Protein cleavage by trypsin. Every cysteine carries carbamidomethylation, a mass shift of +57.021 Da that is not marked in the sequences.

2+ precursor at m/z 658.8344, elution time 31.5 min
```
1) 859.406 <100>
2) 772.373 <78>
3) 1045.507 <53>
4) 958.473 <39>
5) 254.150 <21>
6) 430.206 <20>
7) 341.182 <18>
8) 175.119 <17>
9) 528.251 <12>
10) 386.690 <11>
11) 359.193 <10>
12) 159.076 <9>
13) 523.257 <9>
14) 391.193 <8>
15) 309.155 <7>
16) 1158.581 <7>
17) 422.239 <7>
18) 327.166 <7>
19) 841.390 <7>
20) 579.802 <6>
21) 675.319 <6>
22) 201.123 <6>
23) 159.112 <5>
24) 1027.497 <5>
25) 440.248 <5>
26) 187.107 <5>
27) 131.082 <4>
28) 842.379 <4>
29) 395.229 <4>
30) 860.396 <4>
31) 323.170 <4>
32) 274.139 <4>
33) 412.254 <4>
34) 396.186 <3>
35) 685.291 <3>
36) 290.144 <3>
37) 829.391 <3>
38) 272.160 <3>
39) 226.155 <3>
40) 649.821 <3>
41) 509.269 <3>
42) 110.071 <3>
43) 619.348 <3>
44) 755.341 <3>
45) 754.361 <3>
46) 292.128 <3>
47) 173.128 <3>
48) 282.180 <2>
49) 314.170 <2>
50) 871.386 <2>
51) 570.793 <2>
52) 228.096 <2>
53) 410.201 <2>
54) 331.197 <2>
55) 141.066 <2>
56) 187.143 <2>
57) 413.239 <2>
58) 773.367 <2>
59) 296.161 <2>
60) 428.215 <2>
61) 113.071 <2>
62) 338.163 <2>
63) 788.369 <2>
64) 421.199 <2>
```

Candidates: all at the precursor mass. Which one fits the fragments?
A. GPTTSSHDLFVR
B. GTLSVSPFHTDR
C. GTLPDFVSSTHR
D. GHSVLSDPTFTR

Option B, GTLSVSPFHTDR. For the b and y ions, the match counts are 1 for A, 17 for B, 7 for C and 1 for D.

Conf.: 99%
Fragment assignments: y7 = 859.406 | y6 = 772.373 | y9 = 1045.507 | y8 = 958.473 | b3-H2O = 254.150 | y7 2+ = 430.206 | b4-H2O = 341.182 | y1 = 175.119 | y4 = 528.251 | y6 2+ = 386.690 | b4 = 359.193 | b2 = 159.076 | y9 2+ = 523.257 | y3 = 391.193 | y10 = 1158.581 | y7-H2O = 841.390 | y10 2+ = 579.802 | y5 = 675.319 | internal-LS = 201.123 | internal-SV-CO = 159.112 | y9-H2O = 1027.497 | b5-H2O = 440.248 | internal-SV = 187.107 | a2 = 131.082 | y7-NH3 = 842.379 | internal-SVS = 274.139 | y2 = 290.144 | b3 = 272.160 | precursor-H2O 2+ = 649.821 | immonium H = 110.071 | y6-NH3 = 755.341 | y6-H2O = 754.361 | internal-LS-CO = 173.128 | y10-H2O 2+ = 570.793 | a4 = 331.197 | b2-H2O = 141.066 | y7-H2O 2+ = 421.199